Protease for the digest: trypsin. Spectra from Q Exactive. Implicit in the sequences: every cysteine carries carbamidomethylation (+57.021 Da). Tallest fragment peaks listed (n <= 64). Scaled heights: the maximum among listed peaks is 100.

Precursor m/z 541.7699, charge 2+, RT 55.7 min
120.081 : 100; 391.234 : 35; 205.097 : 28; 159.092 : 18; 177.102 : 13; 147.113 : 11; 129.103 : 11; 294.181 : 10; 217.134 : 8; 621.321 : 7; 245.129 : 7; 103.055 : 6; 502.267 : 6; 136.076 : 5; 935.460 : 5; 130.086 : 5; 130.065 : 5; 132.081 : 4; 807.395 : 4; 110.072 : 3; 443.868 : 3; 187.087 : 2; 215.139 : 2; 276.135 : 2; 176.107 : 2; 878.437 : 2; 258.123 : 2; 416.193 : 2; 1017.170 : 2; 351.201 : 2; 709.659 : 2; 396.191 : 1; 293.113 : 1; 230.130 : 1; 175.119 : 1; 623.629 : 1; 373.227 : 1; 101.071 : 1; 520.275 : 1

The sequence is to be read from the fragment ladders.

At charge 2+, a precursor m/z of 541.7699 gives a neutral mass of 1081.525 Da.

The y ions, taken from the C-terminus, build up from water plus a proton (19.018):
y1 147.113: +128.095 = K
y2 294.181: +147.068 = F
y3 391.234: +97.053 = P
y4 520.275: +129.041 = E
y5 621.321: +101.046 = T
y6 807.395: +186.074 = W
y7 878.437: +71.042 = A
y8 935.460: +57.023 = G
MH+ exceeds the last y ion by 147.07, corresponding to F

b series read N-terminus first; origin at a proton (1.007):
b2 205.097: +204.090 = a gap (could be F + G, in either order)
b3 276.135: +71.038 = A

Peptide: FGAWTEPFK | calculated mass: 1081.523 Da.

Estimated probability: 0.99
Marked peaks: 147.113 (y1), 294.181 (y2), 391.234 (y3), 520.275 (y4), 621.321 (y5), 807.395 (y6), 878.437 (y7), 935.460 (y8), 205.097 (b2), 276.135 (b3), 129.103 (y1-H2O), 130.086 (y1-NH3), 502.267 (y4-H2O), 187.087 (b2-H2O), 258.123 (b3-H2O), 177.102 (a2), 217.134 (internal-PF-CO), 245.129 (internal-PF), 416.193 (internal-GAWT), 120.081 (Imm-F), 159.092 (Imm-W)